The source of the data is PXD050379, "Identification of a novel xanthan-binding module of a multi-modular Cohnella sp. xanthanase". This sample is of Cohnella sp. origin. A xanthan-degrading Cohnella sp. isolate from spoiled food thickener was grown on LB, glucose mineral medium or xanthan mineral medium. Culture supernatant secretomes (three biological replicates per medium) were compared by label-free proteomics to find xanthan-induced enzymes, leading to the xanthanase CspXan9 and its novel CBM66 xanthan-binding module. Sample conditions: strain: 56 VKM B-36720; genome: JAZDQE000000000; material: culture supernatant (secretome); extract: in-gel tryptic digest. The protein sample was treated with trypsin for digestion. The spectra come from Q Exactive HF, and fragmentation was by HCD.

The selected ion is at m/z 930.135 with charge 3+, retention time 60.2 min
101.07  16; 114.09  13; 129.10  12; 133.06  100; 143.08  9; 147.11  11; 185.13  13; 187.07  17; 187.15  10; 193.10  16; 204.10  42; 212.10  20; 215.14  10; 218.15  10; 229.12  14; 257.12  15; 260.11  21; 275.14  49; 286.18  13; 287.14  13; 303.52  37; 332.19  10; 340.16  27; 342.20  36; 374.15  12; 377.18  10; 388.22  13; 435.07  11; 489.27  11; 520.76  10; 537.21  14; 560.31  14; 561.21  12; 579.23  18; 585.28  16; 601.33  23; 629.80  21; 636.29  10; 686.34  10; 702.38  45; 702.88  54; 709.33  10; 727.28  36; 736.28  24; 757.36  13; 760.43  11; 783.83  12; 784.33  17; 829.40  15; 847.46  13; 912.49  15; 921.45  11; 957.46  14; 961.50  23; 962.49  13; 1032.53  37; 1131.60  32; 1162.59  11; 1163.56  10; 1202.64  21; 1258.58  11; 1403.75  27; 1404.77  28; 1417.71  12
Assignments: 101.07 [a1]; 129.10 [y1-H2O]; 147.11 [y1]; 218.15 [y2]; 332.19 [y3]; 560.31 [y5]; 757.36 [b7]; 760.43 [y7]; 847.46 [y8]; 957.46 [b9]; 961.50 [y9]; 1032.53 [y10]; 1131.60 [y11]; 1202.64 [y12]; 1258.58 [b12]; 1417.71 [y14]
Top hit: QAEAQQTTVTEAISQAVANSSLDLNAK (prob. 0.99)
Chemical formula: C115H194N34O46
Cleavages seen: 14 of 26
From protein: Pyruvate kinase (pyk, A0ABT6TFE9)
Position in protein: 346-372
Observed mass: 2787.383 Da
Residues whose order the peaks leave open: Q1-T7, T8-V9, T10-A12, S14-Q15, S21-L22, D23-L24